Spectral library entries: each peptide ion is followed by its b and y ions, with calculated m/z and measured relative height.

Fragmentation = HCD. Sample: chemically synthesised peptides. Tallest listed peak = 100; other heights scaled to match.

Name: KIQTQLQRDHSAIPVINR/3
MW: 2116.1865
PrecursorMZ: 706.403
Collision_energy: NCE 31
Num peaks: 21
175.119 19 y(1)
242.186 6 b(2)
370.245 6 b(3)
503.793 6 y(9)²⁺
556.315 12 b(9)²⁺
598.367 65 y(5)
624.844 12 b(10)²⁺
639.357 10 y(11)²⁺
668.360 13 b(11)²⁺
703.387 12 y(12)²⁺
703.879 33 b(12)²⁺
711.451 12 y(6)
759.929 23 y(13)²⁺
760.421 46 b(13)²⁺
782.488 13 y(7)
823.958 21 y(14)²⁺
869.520 17 y(8)
874.482 52 y(15)²⁺
938.511 100 y(16)²⁺
995.053 46 y(17)²⁺
1006.579 13 y(9)

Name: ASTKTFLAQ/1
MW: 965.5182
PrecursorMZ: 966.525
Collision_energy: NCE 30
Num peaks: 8
147.076 70 y(1)
218.114 23 y(2)
388.219 33 b(4)
489.267 100 b(5)
636.335 82 b(6)
707.409 28 y(6)
749.419 97 b(7)
820.456 96 b(8)

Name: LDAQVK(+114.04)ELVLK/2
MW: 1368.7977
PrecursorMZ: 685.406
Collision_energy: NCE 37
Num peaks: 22
147.113 53 y(1)
229.118 100 b(2)
260.197 68 y(2)
300.155 26 b(3)
359.265 26 y(3)
422.269 3 y(6)²⁺
428.214 22 b(4)
471.803 5 y(7)²⁺
472.349 25 y(4)
506.277 3 b(8)²⁺
571.351 3 y(9)²⁺
601.392 37 y(5)
628.864 3 y(10)²⁺
769.420 4 b(6)
843.530 76 y(6)
898.463 7 b(7)
942.598 66 y(7)
1011.547 5 b(8)
1070.657 11 y(8)
1110.615 3 b(9)
1141.694 12 y(9)
1256.721 10 y(10)

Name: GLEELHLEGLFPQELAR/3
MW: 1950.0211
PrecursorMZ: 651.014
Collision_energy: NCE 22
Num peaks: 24
171.113 6 b(2)
246.156 1 y(2)
300.155 1 b(3)
357.201 100 y(6)²⁺
359.240 2 y(3)
430.735 23 y(7)²⁺
488.283 4 y(4)
489.748 2 b(9)²⁺
546.290 13 b(10)²⁺
616.341 5 y(5)
619.824 15 b(11)²⁺
668.351 1 b(12)²⁺
705.380 1 y(12)²⁺
713.394 83 y(6)
761.922 2 y(13)²⁺
792.425 2 b(7)
826.444 4 y(14)²⁺
860.462 8 y(7)
890.965 15 y(15)²⁺
921.468 3 b(8)
978.489 6 b(9)
1030.568 1 y(9)
1091.573 28 b(10)
1238.642 22 b(11)

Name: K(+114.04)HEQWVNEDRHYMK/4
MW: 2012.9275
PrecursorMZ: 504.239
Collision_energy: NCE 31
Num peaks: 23
147.113 28 y(1)
278.153 15 y(2)
364.835 3 y(8)³⁺
367.692 10 y(5)²⁺
380.204 5 b(2)
397.857 4 y(9)³⁺
412.196 2 b(5)²⁺
425.205 18 y(6)²⁺
441.217 9 y(3)
459.884 3 y(10)³⁺
489.727 7 y(7)²⁺
546.748 100 y(8)²⁺
591.271 30 y(13)³⁺
596.282 64 y(9)²⁺
637.305 5 b(4)
689.322 28 y(10)²⁺
734.377 3 y(5)
753.351 8 y(11)²⁺
787.366 7 b(11)²⁺
817.873 23 y(12)²⁺
823.385 6 b(5)
886.402 20 y(13)²⁺
1092.489 5 y(8)

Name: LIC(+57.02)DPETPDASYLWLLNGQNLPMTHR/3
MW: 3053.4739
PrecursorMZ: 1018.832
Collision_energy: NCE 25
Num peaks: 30
175.119 7 y(1)
227.175 45 b(2)
312.178 5 y(2)
387.206 36 b(3)
413.226 5 y(3)
502.233 55 b(4)
527.267 5 y(9)²⁺
640.830 2 y(11)²⁺
641.319 34 y(5)
697.372 2 y(12)²⁺
728.328 5 b(6)
754.403 5 y(6)
790.412 5 y(13)²⁺
829.376 20 b(7)
868.446 7 y(7)
972.001 2 y(16)²⁺
996.504 2 y(8)
1007.520 5 y(17)²⁺
1053.526 9 y(9)
1113.560 61 y(19)²⁺
1164.084 18 y(20)²⁺
1167.569 14 y(10)
1228.605 5 y(21)²⁺
1277.131 100 y(22)²⁺
1280.653 9 y(11)
1334.645 25 y(23)²⁺
1393.737 5 y(12)
1414.660 20 y(24)²⁺
1475.672 5 b(13)
1579.816 5 y(13)